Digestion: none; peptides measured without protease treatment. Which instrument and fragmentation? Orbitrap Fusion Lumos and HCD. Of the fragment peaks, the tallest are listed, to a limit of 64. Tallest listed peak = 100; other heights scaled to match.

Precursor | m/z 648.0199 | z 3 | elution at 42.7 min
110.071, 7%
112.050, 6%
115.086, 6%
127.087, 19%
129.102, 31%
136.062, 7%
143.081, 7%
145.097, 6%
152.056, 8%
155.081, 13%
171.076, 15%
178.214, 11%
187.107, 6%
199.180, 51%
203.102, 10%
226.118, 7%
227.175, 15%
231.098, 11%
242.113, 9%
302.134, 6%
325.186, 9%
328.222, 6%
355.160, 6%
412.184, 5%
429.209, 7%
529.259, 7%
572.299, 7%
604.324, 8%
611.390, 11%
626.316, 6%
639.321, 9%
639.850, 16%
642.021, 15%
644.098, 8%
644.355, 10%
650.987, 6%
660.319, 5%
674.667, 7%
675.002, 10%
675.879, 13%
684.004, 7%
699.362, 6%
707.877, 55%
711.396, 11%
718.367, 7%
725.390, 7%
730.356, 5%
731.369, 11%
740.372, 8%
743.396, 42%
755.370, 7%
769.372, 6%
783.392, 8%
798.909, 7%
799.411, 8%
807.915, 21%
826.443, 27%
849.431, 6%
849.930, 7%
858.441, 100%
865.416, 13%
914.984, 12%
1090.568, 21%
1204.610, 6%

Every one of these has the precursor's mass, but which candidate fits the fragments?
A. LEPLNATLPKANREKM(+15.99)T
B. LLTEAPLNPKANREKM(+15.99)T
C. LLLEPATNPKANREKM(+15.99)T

Answer: B

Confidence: 99%
Fragment ions:
| m/z | ion |
|---|---|
| 865.416 | y7 |
| 1090.568 | y9 |
| 1204.610 | y10 |
| 707.877 | y12^2 |
| 743.396 | y13^2 |
| 807.915 | y14^2 |
| 858.441 | y15^2 |
| 914.984 | y16^2 |
| 227.175 | b2 |
| 328.222 | b3 |
| 203.102 | y2-64 |
| 675.879 | y12-64^2 |
| 699.362 | y12-17^2 |
| 711.396 | y13-64^2 |
| 798.909 | y14-18^2 |
| 799.411 | y14-17^2 |
| 826.443 | y15-64^2 |
| 849.431 | y15-18^2 |
| 849.930 | y15-17^2 |
| 199.180 | a2 |
| 642.021 | precursor-18^3 |
| 231.098 | int TE |
| 302.134 | int TEA |
| 325.186 | int PLN |